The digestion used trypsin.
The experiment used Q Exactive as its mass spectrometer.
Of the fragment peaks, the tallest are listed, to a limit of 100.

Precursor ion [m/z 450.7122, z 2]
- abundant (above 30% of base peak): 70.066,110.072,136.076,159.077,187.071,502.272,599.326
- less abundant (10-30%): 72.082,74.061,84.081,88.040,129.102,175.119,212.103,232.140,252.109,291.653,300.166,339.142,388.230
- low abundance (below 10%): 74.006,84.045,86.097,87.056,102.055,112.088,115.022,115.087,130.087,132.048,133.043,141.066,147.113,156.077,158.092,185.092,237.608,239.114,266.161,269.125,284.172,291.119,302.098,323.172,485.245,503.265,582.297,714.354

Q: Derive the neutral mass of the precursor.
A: Evaluating 2 × (m/z − 1.00728) gives 899.410 Da.

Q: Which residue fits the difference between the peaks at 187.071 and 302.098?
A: Gap 115.027: aspartate (D), residue mass 115.027.

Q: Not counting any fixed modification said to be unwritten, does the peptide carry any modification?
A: Modifications to report: none.

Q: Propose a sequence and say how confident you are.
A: DADPNGVGR
Confidence: 99%

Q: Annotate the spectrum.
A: 159.077 a2, 599.326 y6, 70.066 immonium P, 187.071 b2, 502.272 y5, 388.230 y4, 300.166 y6++, 88.040 a1, 175.119 y1, 232.140 y2, 291.653 y6-NH3++, 212.103 int(PN), 72.082 immonium V, 485.245 y5-NH3, 87.056 immonium N, 582.297 y6-NH3, 269.125 int(PNG), 302.098 b3, 112.088 immonium R-NH3, 714.354 y7, 158.092 y1-NH3

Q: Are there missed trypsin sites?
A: Count: 0.

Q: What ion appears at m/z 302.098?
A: m/z 302.098 represents b3, namely the first 3 residues (DAD), charge 1+.

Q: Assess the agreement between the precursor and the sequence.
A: Expected m/z 450.7121; deviation +0.2 ppm.

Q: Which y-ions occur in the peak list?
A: y1, y2, y4, y5, y6 and y7.